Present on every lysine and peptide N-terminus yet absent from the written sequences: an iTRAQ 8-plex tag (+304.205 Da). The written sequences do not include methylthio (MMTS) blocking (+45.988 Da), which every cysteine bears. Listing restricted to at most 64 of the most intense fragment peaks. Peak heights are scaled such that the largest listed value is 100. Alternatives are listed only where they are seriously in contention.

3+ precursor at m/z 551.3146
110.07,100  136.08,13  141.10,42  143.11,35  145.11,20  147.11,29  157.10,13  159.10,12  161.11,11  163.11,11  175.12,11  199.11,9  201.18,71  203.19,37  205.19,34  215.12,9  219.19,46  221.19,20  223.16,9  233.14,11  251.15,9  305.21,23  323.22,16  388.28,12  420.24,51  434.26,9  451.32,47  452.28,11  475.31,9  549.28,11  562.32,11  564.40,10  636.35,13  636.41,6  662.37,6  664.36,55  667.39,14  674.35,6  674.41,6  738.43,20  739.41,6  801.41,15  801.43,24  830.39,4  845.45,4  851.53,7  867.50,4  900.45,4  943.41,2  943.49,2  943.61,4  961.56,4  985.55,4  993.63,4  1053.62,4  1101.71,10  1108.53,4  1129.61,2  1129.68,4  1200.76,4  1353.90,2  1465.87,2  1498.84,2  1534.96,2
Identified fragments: 451.32 is y1 +K | 667.39 is y3 +DT | 738.43 is y4 +A | 851.53 is y5 +I | 420.24 is b1 +D | 664.36 is b3 +MI | 801.43 is b4 +H | 985.55 is b6 +IA | 110.07 is imm. H | 305.21 is tag ion
Interpretation: DMIHIADTK [confident]
PTMs: only the fixed ones
Theoretical neutral mass: 1650.9225 Da
Precursor mass error: -0.3 ppm
Matched intensity: 34%
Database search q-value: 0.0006
Protein match: Eukaryotic translation initiation factor 3 subunit L (EIF3L, Q9Y262)
Location: 526-534
Order not shown by the fragments: M2-I3, D7-T8

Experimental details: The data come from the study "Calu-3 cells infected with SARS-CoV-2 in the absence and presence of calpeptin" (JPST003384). The sample was sourced from Homo sapiens. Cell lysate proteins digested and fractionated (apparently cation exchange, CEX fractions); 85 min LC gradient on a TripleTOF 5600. Conditions of this sample: strain: Calu-3; material: cells. The digesting enzyme was trypsin. The spectra were recorded on TripleTOF 5600.